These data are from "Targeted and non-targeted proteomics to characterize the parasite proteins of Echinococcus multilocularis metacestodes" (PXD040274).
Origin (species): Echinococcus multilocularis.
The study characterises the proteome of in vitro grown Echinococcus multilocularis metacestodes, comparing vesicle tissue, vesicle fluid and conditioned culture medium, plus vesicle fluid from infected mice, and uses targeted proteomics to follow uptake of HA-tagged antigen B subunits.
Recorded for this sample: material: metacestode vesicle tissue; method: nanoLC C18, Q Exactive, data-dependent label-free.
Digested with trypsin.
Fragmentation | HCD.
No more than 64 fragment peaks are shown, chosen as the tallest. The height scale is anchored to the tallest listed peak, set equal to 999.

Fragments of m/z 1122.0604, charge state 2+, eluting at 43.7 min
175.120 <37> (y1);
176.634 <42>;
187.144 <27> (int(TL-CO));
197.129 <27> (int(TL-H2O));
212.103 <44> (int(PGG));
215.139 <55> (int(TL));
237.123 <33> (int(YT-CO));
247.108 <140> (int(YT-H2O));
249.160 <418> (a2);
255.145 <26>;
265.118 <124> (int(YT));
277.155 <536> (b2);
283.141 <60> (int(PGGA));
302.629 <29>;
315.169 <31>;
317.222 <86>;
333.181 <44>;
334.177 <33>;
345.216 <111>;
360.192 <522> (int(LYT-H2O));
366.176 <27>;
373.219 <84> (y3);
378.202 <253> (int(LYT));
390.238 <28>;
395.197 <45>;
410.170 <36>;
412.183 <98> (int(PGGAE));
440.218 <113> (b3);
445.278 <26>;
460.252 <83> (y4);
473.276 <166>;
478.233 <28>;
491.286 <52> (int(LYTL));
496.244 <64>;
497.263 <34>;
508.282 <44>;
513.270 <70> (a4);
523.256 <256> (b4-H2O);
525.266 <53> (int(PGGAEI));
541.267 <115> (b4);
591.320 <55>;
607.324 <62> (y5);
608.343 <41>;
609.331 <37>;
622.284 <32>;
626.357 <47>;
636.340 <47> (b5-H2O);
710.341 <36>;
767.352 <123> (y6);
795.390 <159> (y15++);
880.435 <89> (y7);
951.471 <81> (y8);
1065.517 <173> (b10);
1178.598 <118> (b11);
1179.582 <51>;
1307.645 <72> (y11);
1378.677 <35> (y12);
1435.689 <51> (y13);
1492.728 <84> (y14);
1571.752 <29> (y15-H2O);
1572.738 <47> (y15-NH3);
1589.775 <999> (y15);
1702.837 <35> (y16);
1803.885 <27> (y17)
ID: YLYTLPGGAEINALC[Carbamidomethyl]FSPTR
How sure: 99%
Mods: carbamidomethylation on C15; Share of listed intensity explained: 82%; Bond coverage: 17 of 19; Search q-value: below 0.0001; From protein: Small ribosomal subunit protein RACK1 (EmuJ_001132500, A0A068YN68); Protein positions: 226-245; Precursor neutral mass: 2242.106 Da; Stretches of unproven order: Y1-L2, P18-T19